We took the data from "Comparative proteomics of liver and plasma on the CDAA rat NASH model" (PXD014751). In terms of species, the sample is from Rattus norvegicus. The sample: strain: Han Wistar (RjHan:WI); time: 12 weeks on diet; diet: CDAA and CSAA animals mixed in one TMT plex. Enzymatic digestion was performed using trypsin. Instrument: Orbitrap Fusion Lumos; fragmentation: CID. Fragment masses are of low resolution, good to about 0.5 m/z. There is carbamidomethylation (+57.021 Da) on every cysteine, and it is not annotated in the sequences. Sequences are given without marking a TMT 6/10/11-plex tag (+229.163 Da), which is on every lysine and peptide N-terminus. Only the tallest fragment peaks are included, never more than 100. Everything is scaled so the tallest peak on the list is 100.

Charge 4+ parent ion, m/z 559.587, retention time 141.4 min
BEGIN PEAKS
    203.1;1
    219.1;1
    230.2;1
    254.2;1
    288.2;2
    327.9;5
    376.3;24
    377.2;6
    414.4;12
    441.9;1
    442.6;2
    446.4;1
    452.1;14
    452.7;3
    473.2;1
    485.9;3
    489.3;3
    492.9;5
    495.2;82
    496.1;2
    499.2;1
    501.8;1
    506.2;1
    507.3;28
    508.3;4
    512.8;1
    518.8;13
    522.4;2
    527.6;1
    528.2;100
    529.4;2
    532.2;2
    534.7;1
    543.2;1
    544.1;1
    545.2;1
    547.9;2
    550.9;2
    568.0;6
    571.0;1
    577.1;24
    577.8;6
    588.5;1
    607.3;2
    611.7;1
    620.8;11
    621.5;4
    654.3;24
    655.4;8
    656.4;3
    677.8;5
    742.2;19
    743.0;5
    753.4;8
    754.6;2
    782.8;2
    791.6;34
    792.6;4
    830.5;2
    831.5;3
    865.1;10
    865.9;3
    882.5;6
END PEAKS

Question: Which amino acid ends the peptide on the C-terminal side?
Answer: It is lysine (K).

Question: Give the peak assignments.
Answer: 376.3 [y1+], 507.3 [y2+], 654.3 [y3+], 753.4 [y4+], 882.5 [y5+], 492.9 [b4++], 620.8 [b6++], 414.4 [b6+++], 452.1 [b7+++], 742.2 [b8++], 495.2 [b8+++], 791.6 [b9++], 528.2 [b9+++], 865.1 [b10++], 577.1 [b10+++], 830.5 [b3-NH3+], 508.3 [y2+ iso1], 655.4 [y3+ iso1], 754.6 [y4+ iso1]

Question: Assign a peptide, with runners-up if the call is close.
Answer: KIFHQQLEVFMK (very high)

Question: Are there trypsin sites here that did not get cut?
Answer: Missed cleavages: 1; C-terminal to K1.

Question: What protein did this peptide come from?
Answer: Betaine--homocysteine S-methyltransferase 1 (Bhmt, O09171), residues 139 to 150; it is shared, with other genes numbering 1.